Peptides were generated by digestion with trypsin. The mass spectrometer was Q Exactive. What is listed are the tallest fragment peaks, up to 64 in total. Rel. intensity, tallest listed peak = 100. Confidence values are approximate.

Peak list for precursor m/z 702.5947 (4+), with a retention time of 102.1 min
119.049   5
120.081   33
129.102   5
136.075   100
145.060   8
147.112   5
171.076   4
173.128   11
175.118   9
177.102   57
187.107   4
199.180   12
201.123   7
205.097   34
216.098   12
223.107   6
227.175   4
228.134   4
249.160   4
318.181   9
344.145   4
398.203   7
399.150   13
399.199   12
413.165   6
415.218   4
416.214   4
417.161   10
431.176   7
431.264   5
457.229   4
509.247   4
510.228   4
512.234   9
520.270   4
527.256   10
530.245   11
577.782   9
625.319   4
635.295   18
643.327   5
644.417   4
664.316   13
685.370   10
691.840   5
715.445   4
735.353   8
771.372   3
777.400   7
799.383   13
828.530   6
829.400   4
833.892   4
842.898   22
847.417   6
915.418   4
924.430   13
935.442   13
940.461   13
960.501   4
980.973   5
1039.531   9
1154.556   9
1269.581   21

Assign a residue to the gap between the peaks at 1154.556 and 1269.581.
A residue mass of 115.027, that of asparagine (N) with deamidation, matches the observed gap of 115.025.

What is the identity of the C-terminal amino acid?
K (lysine).

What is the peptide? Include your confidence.
GFIIDDSVLYSGASLN[Deamidated]DVYLHQHDK - 99%

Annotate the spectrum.
y1 +K	147.112
y3 +HD	399.199
y4 +Q	527.256
y5 +H	664.316
y6 +L	777.400
y7 +Y	940.461
y8 +V	1039.531
y8^2	520.270
y9 +D	1154.556
y9^2	577.782
y10 +N[Deamidated]	1269.581
y10^2	635.295
y11^2 +L	691.840
y12^2 +S	735.353
y14^2 +GA	799.383
y15^2 +S	842.898
y16^2 +Y	924.430
y17^2 +L	980.973
b2 +GF	205.097
b3 +I	318.181
b4 +I	431.264
b8	847.417
b9 +L	960.501
y1-H2O	129.102
y4-H2O	509.247
y4-NH3	510.228
y15-H2O^2	833.892
y16-H2O^2	915.418
b8-H2O	829.400
a2	177.102
int SG	145.060
int SL-CO	173.128
int SV	187.107
int II-CO	199.180
int SL	201.123
int SGA	216.098
int II	227.175
int IDD	344.145
int DSVL	415.218
int DDSV	417.161
int IDDS	431.176
int IIDD	457.229
imm(F)	120.081
imm(Y)	136.075

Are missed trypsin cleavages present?
Zero.

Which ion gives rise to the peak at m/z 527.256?
For m/z 527.256, the assignment is y4: the last 4 residues (QHDK), charge 1+.

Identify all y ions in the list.
y1, y3, y4, y5, y6, y7, y8, y9, y10, y11, y12, y14, y15, y16 and y17.

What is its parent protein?
CDP-diacylglycerol--serine O-phosphatidyltransferase PssA (pssA, P23830, Escherichia coli), residues 141 to 165.